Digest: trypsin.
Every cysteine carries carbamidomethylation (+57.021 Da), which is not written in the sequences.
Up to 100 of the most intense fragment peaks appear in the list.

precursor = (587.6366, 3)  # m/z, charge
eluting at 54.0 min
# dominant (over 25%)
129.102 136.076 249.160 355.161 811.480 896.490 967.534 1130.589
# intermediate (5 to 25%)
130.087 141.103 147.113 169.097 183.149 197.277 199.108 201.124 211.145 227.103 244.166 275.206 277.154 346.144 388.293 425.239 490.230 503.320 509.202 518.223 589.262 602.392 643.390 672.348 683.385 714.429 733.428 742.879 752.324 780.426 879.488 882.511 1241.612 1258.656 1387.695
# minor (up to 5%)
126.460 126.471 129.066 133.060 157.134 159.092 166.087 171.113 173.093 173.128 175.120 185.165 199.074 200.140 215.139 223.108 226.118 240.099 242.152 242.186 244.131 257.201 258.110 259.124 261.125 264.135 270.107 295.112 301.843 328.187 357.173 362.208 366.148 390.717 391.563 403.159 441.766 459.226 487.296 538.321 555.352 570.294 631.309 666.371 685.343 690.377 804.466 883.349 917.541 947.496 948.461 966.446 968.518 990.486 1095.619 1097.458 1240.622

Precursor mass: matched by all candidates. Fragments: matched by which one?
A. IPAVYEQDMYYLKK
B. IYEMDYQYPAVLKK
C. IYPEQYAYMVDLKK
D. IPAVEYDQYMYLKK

C = IYPEQYAYMVDLKK. The counts of b and y ions that match are 5 for A, 5 for B, 14 for C and 4 for D.

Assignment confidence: very high
Annotation: y1 at 147.113; y2 at 275.206; y3 at 388.293; y4 at 503.320; y5 at 602.392; y6 at 733.428; y7 at 896.490; y8 at 967.534; y9 at 1130.589; y10 at 1258.656; y11 at 1387.695; y12 2+ at 742.879; b2 at 277.154; b5 at 631.309; y1-H2O at 129.102; y1-NH3 at 130.087; y10-NH3 at 1241.612; y11-H2O 2+ at 685.343; a2 at 249.160; int. PE-CO at 199.108; int. PE at 227.103; int. EQ-H2O at 240.099; int. LK at 242.186; int. EQ at 258.110; int. YP at 261.125; int. YM at 295.112; int. VDL at 328.187; int. MVD at 346.144; int. PEQ at 355.161; int. AYM at 366.148; int. MVDL at 459.226; int. YPEQ at 518.223; int. PEQYA at 589.262; int. PEQYAY at 752.324; imm(Y) at 136.076